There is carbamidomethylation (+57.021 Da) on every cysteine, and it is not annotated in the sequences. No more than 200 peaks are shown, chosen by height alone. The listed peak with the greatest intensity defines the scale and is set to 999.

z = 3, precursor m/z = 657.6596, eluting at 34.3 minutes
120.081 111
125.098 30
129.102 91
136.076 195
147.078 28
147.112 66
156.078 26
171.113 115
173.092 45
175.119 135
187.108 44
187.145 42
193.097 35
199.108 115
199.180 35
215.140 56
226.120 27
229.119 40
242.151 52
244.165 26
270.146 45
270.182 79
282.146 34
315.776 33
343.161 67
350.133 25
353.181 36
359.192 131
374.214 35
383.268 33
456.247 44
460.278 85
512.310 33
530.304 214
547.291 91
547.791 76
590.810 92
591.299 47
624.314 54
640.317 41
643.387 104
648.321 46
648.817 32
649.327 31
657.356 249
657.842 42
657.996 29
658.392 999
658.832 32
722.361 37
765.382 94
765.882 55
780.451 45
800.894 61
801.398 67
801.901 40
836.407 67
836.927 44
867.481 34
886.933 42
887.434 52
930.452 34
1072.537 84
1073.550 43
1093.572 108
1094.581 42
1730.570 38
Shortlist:
1) TPTAASFDSPESHIGVAQR (secure, 99%)
Formula: C84H131N25O30
Calculated mass: 1969.9494 Da
Precursor error: +3.9 ppm
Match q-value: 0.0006
Precursor neutral mass: 1969.957 Da
Order taken from the database: T1-P2, A5-F7, P10-E11, G15-V16, A17-Q18
Assigned peaks: 175.119: y1, 374.214: y3, 530.304: y5, 643.387: y6, 780.451: y7, 867.481: y8, 1093.572: y10, 547.291: y10++, 590.810: y11++, 648.321: y12++, 800.894: y15++, 836.407: y16++, 886.933: y17++, 199.108: b2, 282.146: b3-H2O, 353.181: b4-H2O, 171.113: a2, 173.092: int(TA), 270.146: int(PTA), 270.182: int(IGV), 350.133: int(SFD), 120.081: immonium F, 547.791: y10++ isotope, 648.817: y12++ isotope, 801.398: y15++ isotope, 801.901: y15++ 2nd isotope, 887.434: y17++ isotope, 1094.581: y10 isotope

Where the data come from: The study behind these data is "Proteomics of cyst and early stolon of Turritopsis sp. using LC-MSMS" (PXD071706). Experimental condition: organism: Turritopsis sp; material: early stolon; treatment: mechanical injury. The sample was digested using trypsin. Fragmentation was carried out by HCD, with LTQ Orbitrap as the instrument.